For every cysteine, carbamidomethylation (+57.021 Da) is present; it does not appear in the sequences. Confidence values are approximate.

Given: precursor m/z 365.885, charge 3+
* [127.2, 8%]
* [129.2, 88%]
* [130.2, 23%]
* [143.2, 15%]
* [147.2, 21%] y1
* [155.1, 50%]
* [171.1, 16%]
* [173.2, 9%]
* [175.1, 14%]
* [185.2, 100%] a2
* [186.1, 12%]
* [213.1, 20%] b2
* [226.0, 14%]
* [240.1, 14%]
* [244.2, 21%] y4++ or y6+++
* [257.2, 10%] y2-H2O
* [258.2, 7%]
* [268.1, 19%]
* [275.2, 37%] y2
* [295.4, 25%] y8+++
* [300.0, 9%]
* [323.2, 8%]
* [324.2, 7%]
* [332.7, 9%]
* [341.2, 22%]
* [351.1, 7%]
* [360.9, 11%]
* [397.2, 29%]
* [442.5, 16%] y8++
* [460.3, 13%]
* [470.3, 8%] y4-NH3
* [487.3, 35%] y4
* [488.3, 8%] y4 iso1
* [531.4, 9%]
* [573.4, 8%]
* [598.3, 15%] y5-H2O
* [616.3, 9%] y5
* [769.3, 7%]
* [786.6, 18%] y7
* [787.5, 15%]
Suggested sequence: VLPGIEPDKK - very strong
PTMs: none
Formula: C50H86N12O15
Theoretical neutral mass: 1094.6336 Da
Explained intensity: 44%
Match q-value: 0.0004
Measured neutral mass: 1094.633 Da

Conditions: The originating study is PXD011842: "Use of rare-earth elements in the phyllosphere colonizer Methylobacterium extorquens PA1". Derived from Methylorubrum extorquens PA1. The sample: strain: PA1; material: bacterial cells. Enzymatic digestion was performed using trypsin. Mass spectrometer: Orbitrap Fusion. Fragmentation method: HCD. Fragment masses are of low resolution, good to about 0.5 m/z.